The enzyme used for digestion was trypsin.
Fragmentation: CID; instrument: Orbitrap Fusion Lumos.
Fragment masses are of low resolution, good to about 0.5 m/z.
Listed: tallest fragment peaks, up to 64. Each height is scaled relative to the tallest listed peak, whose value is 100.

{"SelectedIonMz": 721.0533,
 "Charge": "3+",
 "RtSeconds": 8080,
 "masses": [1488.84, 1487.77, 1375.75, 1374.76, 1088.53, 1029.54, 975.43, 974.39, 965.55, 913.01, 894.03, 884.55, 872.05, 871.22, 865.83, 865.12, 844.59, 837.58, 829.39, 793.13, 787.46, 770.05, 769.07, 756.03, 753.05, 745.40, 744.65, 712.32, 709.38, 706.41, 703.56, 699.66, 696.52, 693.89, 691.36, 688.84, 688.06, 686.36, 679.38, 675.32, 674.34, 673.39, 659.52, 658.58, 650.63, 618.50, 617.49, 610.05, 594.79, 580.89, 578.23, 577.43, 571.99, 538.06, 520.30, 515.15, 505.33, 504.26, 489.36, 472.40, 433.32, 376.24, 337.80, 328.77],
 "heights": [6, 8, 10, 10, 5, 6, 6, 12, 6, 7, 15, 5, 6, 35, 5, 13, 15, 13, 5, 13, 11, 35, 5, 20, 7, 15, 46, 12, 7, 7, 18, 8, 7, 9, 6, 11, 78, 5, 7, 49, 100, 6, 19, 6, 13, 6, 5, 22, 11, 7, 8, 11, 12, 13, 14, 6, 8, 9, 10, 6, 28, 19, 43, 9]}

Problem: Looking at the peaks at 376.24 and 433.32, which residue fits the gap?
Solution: The two peaks differ by 57.08; this matches glycine (G), residue mass 57.02.

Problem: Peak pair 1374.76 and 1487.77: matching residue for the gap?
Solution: The peaks are 113.01 apart, matching leucine or isoleucine (L/I) with residue mass 113.08.

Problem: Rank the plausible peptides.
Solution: TIEEC(cam)EVILMVGLPGSGK(tmt) [99%]

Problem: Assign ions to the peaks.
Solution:
mz,ion
376.24,y1
433.32,y2
520.30,y3
577.43,y4
674.34,y5
337.80,y5^2+
787.46,y6
844.59,y7
472.40,y8^2+
538.06,y9^2+
594.79,y10^2+
974.39,b8
610.05,b10^2+
659.52,b11^2+
1374.76,b12
688.06,b12^2+
1487.77,b13
744.65,b13^2+
793.13,b14^2+
865.12,b16^2+
691.36,y12-H2O^2+
756.03,y13-H2O^2+
884.55,b17-H2O^2+
675.32,y5 isotope
975.43,b8 isotope
1375.75,b12 isotope
1488.84,b13 isotope

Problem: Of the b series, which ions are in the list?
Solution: b8, b10, b11, b12, b13, b14 and b16.

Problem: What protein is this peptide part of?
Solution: Heterogeneous nuclear ribonucleoprotein U-like protein 2 (HNRNPUL2, Q1KMD3), residues 448 to 465.

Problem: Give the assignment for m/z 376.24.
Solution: m/z 376.24, ion y1, the last residue (K), charge 1+.

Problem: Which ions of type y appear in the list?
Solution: y1, y2, y3, y4, y5, y6, y7, y8, y9 and y10.